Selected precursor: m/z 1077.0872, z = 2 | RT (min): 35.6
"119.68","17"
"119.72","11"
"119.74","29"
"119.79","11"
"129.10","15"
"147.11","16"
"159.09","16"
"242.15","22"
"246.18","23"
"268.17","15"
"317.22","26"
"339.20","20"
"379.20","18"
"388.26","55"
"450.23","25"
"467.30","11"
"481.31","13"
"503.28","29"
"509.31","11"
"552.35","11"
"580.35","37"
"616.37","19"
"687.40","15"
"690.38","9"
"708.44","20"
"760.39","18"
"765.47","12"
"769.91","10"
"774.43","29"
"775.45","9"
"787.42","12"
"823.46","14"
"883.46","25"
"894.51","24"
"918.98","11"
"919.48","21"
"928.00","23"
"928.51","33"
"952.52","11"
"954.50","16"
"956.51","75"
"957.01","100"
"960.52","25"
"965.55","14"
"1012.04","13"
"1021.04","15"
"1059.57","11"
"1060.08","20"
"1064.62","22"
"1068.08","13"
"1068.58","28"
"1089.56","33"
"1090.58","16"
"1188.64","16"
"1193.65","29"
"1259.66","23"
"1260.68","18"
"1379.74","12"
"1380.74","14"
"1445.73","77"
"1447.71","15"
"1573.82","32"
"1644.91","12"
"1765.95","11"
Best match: LQGPLAKGEAVEWSALDAAVK, 0.99
Modifications: none
Share of listed intensity explained: 83%
Backbone bonds with an ion: 18 of 20
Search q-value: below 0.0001
Protein match: 4Fe-4S ferredoxin iron-sulfur binding domain-containing protein (Celly_1857, F0RCI3)
Taxon: Cellulophaga lytica
Order not shown by the fragments: L1-Q2, P4-L5
Annotation: 147.11 -> y1; 246.18 -> y2; 317.22 -> y3; 388.26 -> y4; 503.28 -> y5; 616.37 -> y6; 687.40 -> y7; 774.43 -> y8; 960.52 -> y9; 1089.56 -> y10; 1188.64 -> y11; 1259.66 -> y12; 1445.73 -> y14; 1573.82 -> y15; 787.42 -> y15++; 928.00 -> y18++; 956.51 -> y19++; 242.15 -> b2; 509.31 -> b5; 580.35 -> b6; 708.44 -> b7; 765.47 -> b8; 894.51 -> b9; 965.55 -> b10; 1064.62 -> b11; 1193.65 -> b12; 1379.74 -> b13; 690.38 -> b13++; 1765.95 -> b17; 883.46 -> b17++; 918.98 -> b18++; 954.50 -> b19++; 129.10 -> y1-H2O; 919.48 -> y18-NH3++; 1012.04 -> y20-NH3++; 379.20 -> b4-NH3; 760.39 -> b15-H2O++; 481.31 -> a5; 552.35 -> a6; 1068.08 -> p-H2O++; 1068.58 -> p-NH3++; 268.17 -> GPL internal; 339.20 -> GPLA internal; 467.30 -> PLAKG internal; 159.09 -> imm W; 928.51 -> y18++ M+1; 957.01 -> y19++ M+1; 1380.74 -> b13 M+1

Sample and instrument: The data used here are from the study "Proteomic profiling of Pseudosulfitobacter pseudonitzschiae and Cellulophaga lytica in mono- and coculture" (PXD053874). Species listed for the study: Cellulophaga lytica and Pseudosulfitobacter pseudonitzschiae. Sample conditions: material: cells from agar colonies; medium: RMAR agar (1.2% agar). The peptides result from digestion with trypsin. Fragmentation: HCD; instrument: Orbitrap Exploris 480.